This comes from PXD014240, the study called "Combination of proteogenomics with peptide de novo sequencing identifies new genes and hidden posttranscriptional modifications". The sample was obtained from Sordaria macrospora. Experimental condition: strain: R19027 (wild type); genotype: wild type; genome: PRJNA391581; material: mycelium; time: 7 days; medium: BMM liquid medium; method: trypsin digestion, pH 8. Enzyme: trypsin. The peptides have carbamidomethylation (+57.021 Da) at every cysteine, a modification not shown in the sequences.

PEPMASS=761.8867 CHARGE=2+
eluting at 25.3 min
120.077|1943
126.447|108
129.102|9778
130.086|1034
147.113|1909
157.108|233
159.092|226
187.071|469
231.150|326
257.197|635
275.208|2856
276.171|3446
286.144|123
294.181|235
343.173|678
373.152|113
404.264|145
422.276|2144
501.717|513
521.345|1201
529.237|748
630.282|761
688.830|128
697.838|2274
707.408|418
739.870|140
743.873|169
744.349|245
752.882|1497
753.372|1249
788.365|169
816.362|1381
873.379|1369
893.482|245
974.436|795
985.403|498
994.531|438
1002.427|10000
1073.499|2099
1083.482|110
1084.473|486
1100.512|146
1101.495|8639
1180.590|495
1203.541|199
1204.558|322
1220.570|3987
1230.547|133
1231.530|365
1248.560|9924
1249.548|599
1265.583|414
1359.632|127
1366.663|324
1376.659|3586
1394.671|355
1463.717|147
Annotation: y1-H2O (129.102); y1-NH3 (130.086); y1 (147.113); imm W (159.092); int. GE (187.071); y2-H2O (257.197); y2 (275.208); int. FK (276.171); b3 (343.173); int. WGE (373.152); y3-H2O (404.264); y3 (422.276); b9^2 (501.717); y4 (521.345); b5 (529.237); b6 (630.282); b12^2 (688.830); y6 (707.408); prec-H2O^2 (752.882); prec-NH3^2 (753.372); a7 (788.365); b7 (816.362); b8 (873.379); y7 (893.482); a9 (974.436); b9-NH3 (985.403); y8 (994.531); b9 (1002.427); a10 (1073.499); b10-H2O (1083.482); b10-NH3 (1084.473); b10 (1101.495); y10 (1180.590); a11 (1220.570); b11-H2O (1230.547); b11-NH3 (1231.530); b11 (1248.560); b12-NH3 (1359.632); y12 (1366.663); b12 (1376.659)
Likeliest peptide: RGEGETWGEVFKK
Posterior probability: 0.99
Could also be: none close
Modified residues: none
Molecular formula: C68H103N19O21
Precursor mass error: +0.8 ppm
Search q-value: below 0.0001
Protein: DUF952 domain protein (SMACR_06556, A0A8S9A011)
Observed mass: 1521.759 Da
Order taken from the database: G2-E3, G4-E5